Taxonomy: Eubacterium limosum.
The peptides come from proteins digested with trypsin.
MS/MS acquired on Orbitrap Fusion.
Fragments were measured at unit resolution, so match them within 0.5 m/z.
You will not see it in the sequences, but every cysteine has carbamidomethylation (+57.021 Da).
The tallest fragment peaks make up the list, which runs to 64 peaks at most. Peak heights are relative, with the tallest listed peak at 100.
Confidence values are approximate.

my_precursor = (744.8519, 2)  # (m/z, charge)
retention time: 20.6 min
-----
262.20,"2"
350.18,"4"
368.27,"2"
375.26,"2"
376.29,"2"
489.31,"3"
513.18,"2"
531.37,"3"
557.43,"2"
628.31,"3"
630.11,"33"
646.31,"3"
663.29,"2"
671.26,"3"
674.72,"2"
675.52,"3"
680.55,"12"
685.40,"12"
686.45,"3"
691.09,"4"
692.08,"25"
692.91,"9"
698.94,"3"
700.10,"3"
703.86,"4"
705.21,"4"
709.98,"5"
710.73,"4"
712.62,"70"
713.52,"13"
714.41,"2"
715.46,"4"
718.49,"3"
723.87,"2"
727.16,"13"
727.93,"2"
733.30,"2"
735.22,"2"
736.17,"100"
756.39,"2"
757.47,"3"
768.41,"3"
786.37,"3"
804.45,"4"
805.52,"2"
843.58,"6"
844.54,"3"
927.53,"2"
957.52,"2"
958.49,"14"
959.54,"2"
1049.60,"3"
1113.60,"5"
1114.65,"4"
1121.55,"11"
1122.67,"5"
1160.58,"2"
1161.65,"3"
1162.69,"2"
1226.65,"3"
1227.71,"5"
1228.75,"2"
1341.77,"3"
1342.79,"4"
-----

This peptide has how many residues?
A total of 13 residues.

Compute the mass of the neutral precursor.
Result 1487.689 Da; calc: (m/z − 1.00728) × 2.

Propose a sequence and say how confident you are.
1) ETHYDSAPVLNDK (confident, 99%)

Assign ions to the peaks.
262.20,y2 +DK
489.31,y4 +LN
685.40,y6 +PV
756.39,y7 +A
843.58,y8 +S
958.49,y9 +D
1121.55,y10 +Y
630.11,y11++ +H
680.55,y12++ +T
368.27,b3 +ETH
531.37,b4 +Y
646.31,b5 +D
733.30,b6 +S
804.45,b7 +A
1113.60,b10 +PVL
1227.71,b11 +N
1341.77,y12-H2O
350.18,b3-H2O
513.18,b4-H2O
628.31,b5-H2O
715.46,b6-H2O
786.37,b7-H2O
736.17,prec-H2O++
686.45,y6 iso1
805.52,b7 iso1
844.54,y8 iso1
959.54,y9 iso1
1114.65,b10 iso1
1122.67,y10 iso1
1228.75,b11 iso1

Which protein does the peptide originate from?
AAA family ATPase (PTZ04_11280, A0ABT5UPH9), residues 665 to 677; the same sequence is also encoded elsewhere (other genes: 2).

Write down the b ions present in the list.
b3, b4, b5, b6, b7, b10 and b11.

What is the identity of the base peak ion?
The peak at m/z 736.17 is the ion prec-H2O++, which here means the whole peptide after loss of water.